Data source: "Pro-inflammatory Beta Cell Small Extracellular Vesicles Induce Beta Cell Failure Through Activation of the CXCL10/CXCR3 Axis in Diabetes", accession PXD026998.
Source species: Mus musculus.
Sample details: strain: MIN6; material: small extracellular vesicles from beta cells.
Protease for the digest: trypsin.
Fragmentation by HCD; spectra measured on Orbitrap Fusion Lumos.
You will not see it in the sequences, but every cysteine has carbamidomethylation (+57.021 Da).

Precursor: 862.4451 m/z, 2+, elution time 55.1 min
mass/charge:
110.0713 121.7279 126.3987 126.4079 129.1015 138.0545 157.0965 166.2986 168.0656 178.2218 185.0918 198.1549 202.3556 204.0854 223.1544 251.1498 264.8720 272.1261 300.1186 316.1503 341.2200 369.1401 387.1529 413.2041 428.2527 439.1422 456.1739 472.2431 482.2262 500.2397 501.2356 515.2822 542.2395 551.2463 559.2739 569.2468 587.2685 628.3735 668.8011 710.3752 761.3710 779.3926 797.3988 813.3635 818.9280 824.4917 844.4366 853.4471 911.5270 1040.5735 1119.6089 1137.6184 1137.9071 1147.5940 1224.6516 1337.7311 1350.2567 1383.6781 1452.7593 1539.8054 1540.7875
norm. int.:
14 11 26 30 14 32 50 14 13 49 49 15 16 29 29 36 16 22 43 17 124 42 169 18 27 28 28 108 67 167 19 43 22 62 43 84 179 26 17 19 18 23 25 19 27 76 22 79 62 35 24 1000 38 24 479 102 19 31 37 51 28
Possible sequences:
- SPSDLSPESPVLSSPPK [0.99]
Modifications: none
Monoisotopic mass: 1722.8676 Da
Mass error: +4.7 ppm
Backbone bonds with an ion: 13 of 16
Ion assignments: 129.1015: y1-H2O, 157.0965: a2, 185.0918: b2, 272.1261: b3, 300.1186: int PSD, 316.1503: int SDL, 341.2200: y3, 369.1401: b4-H2O, 387.1529: b4, 413.2041: int PSDL, 428.2527: y4, 472.2431: a5, 482.2262: b5-H2O, 500.2397: b5, 515.2822: y5, 559.2739: a6, 569.2468: b6-H2O, 587.2685: b6, 628.3735: y6, 813.3635: b8, 818.9280: y16++, 824.4917: y8, 853.4471: precursor-H2O++, 911.5270: y9, 1040.5735: y10, 1119.6089: y11-H2O, 1137.6184: y11, 1224.6516: y12, 1337.7311: y13, 1383.6781: b14, 1452.7593: y14, 1539.8054: y15